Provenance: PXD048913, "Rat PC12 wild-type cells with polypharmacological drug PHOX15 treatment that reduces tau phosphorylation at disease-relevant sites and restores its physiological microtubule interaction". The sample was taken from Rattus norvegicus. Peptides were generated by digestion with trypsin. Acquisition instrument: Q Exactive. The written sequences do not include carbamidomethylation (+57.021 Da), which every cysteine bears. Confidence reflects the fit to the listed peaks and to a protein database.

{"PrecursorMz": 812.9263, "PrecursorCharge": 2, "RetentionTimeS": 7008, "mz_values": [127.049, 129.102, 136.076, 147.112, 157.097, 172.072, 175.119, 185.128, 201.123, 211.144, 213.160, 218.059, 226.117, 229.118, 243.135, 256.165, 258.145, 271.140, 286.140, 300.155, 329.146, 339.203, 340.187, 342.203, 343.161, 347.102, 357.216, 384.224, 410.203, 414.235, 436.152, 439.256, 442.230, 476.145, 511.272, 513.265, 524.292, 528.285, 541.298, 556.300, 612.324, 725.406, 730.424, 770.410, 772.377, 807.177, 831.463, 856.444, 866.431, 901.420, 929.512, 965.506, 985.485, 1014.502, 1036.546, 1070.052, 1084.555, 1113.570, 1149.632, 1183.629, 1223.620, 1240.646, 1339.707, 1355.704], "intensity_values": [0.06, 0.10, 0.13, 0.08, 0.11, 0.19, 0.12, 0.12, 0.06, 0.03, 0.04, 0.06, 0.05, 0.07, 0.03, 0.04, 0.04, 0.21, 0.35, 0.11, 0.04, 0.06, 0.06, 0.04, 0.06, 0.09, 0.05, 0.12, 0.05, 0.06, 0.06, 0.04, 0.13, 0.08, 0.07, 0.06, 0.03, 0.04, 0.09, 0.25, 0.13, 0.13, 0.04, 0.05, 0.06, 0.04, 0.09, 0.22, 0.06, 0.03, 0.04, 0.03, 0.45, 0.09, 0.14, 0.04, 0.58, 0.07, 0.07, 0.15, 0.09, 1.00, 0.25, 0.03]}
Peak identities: 175.119 y1+ +R, 511.272 y4+ +HQA, 612.324 y5+ +T, 725.406 y6+ +L, 856.444 y7+ +M, 985.485 y8+ +E, 1084.555 y9+ +V, 1183.629 y10+ +V, 1240.646 y11+ +G, 1339.707 y12+ +V, 286.140 b3+ +GDL, 442.230 b5+ +VG, 541.298 b6+ +V, 1223.620 y11-NH3+, 258.145 a3+, 414.235 a5+, 129.102 internal VG-CO, 157.097 internal VG, 201.123 internal DL-CO, 213.160 internal LV, 229.118 internal DL, 256.165 internal VGV
Leading candidate: GDLVGVVEMLTHQAR - 99%
Formula: C69H117N21O22S; Precursor mass error: -1.4 ppm; Share of listed intensity explained: 58%; Backbone bonds with an ion: 10 of 14; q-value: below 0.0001; Protein: Patatin-like phospholipase domain-containing protein 7 (Pnpla7, Q5BK26); Position in protein: 660-674; Protein's organism: Rattus norvegicus; Stretches of unproven order: G1-L3, H12-A14
Probably co-isolated: CGEEIAVQFVDMVK, charge 2, m/z 812.89; its peaks: 147.112 y1+, 218.059 b2+, 347.102 b3+, 476.145 b4+, 965.506 y8+, 1036.546 y9+, 1149.632 y10+